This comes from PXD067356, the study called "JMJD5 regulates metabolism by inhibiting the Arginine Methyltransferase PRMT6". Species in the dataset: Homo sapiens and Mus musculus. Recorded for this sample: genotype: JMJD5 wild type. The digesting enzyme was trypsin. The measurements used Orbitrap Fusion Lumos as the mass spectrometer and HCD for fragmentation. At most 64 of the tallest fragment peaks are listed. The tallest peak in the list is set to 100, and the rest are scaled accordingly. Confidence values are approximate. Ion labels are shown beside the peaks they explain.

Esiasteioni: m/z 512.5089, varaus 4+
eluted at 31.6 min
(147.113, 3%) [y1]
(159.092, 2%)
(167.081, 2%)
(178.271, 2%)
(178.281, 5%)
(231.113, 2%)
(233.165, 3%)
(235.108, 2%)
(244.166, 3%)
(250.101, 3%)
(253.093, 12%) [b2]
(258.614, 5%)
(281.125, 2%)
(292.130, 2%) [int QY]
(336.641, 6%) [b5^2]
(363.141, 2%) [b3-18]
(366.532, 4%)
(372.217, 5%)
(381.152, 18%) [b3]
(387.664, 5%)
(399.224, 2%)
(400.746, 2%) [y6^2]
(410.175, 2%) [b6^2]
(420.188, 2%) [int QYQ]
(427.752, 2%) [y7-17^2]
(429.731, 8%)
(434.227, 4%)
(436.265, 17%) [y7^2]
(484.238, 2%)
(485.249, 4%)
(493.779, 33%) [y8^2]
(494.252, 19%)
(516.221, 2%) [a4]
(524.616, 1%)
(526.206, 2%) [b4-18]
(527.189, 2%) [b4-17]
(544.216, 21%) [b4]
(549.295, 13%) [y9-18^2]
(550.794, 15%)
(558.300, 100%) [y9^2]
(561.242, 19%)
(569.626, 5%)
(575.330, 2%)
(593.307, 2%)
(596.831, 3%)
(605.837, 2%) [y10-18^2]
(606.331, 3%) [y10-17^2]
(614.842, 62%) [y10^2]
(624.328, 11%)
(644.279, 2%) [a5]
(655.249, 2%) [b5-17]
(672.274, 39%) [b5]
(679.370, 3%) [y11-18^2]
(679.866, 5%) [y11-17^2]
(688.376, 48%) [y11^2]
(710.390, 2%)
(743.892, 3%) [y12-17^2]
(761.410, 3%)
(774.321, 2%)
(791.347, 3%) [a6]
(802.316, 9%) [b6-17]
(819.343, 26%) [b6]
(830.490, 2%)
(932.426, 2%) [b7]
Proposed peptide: DHQYQFLEDAVRNQRK, 0.99
Mods: none
Elemental formula: C88H135N29O28
Theoretical neutral mass: 2046.0031 Da
Measured neutral mass: 2046.006 Da